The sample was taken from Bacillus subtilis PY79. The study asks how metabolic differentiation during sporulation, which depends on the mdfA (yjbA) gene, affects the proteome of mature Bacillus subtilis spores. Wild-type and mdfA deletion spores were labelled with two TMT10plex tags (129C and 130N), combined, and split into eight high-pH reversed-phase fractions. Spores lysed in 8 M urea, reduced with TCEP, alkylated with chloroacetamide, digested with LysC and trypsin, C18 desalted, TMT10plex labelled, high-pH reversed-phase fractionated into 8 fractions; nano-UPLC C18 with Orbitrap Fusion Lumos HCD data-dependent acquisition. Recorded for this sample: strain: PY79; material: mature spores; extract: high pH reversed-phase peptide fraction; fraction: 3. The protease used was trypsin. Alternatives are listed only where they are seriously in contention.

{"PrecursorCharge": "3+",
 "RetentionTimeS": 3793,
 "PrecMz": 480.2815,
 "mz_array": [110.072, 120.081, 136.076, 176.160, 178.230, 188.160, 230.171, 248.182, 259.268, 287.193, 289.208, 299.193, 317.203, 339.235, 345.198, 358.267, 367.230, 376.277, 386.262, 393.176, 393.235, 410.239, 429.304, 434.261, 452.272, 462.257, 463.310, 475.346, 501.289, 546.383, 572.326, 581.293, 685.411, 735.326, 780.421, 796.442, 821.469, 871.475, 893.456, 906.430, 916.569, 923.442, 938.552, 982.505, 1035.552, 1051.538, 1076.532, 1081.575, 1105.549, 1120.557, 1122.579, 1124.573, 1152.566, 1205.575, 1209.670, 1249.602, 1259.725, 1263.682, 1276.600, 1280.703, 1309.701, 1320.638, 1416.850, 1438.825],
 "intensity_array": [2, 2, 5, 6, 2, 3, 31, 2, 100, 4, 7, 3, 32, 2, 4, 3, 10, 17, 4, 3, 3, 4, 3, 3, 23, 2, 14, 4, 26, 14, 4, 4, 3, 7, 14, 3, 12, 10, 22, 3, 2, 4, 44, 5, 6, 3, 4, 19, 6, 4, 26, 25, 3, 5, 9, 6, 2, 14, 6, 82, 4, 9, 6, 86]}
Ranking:
#1 [TMT6plex]-GVDALADAVK[TMT6plex] with a sodium ion in place of a proton (+21.982 Da); the site is not settled - very likely, 90%
From protein: Chaperonin GroEL (groEL, P28598)
Residues: 18-27
Measured neutral mass: 1437.823 Da
Matched peaks: precursor 1438.825, y(7) 938.552, tag ion 230.171, b(3) 501.289, b(7) 893.456, y(1) 376.277, y(3) 546.383, b(4) 572.326, b(2) 386.262, b(1) 287.193, y(2) 475.346, b(5) 685.411, a(2) 358.267, y(6)(2+) 434.261